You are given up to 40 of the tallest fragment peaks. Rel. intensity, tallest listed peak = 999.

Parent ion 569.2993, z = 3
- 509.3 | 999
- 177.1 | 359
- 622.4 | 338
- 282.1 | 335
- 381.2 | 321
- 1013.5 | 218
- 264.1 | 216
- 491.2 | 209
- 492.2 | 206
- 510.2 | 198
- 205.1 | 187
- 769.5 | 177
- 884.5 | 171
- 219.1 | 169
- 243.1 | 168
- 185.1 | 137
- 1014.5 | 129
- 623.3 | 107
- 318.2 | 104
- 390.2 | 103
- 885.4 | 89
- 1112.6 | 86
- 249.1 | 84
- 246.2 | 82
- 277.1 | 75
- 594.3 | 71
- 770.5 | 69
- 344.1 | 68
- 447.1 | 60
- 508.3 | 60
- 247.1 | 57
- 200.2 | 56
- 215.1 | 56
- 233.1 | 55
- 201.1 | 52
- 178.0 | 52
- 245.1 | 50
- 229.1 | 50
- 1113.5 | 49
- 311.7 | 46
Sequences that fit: {"GFLEFVEDFIQVPR[Label:13C(6)15N(4)]": "99%"}
Chemical formula: C75[13C]6H118N14[15N]4O22
Intensity explained: 76%
Bond coverage: 12 of 13
Protein match: RNA-binding protein FXR1 (FXR1, P51114)
Position in protein: 277-290
Observed mass: 1704.876 Da
Fragment matches: 177.1 (a2) | 185.1 (y1) | 205.1 (b2) | 264.1 (y2-H2O) | 282.1 (y2) | 311.7 (y5²⁺) | 318.2 (b3) | 381.2 (y3) | 447.1 (b4) | 491.2 (y4-H2O) | 509.3 (y4) | 510.2 (y4 13C) | 594.3 (b5) | 622.4 (y5) | 623.3 (y5 13C) | 769.5 (y6) | 770.5 (y6 13C) | 884.5 (y7) | 885.4 (y7 13C) | 1013.5 (y8) | 1014.5 (y8 13C) | 1112.6 (y9) | 1113.5 (y9 13C)

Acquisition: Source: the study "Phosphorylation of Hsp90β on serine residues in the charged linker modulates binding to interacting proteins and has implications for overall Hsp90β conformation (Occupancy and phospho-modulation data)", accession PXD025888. The sample is from Homo sapiens. Spectra from Orbitrap Fusion. The fragment scans are low resolution (about ±0.5 m/z).